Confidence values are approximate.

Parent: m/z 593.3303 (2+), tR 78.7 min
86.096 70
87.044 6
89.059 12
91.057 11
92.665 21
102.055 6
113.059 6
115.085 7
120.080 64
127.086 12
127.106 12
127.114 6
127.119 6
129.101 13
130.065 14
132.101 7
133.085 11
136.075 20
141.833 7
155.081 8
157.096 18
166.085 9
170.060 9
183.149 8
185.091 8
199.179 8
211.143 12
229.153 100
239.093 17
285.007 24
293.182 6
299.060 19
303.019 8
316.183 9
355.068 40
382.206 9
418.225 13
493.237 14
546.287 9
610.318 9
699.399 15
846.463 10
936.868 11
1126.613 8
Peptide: EPLGNVLFSPI
Chance of being right: 99%
Not ruled out: none
Elemental formula: C56H88N12O16
Precursor mass error: +1.6 ppm
Backbone bonds with an ion: 5 of 10
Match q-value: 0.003
Taxon: Homo sapiens
Measured neutral mass: 1184.646 Da
Peak assignments: immonium L/I = 86.096, a1+ = 102.055, immonium F = 120.080, y1+ = 132.101, int SP-CO = 157.096, int SP = 185.091, y2-H2O+ = 211.143, y2+ = 229.153, y3+ = 316.183, int PLGN = 382.206, b5-H2O+ = 493.237, b6+ = 610.318, y8+ = 846.463

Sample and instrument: Sample organism: Homo sapiens. Recorded for this sample: material: saliva. Cleaved with trypsin. Acquisition: HCD on Q Exactive.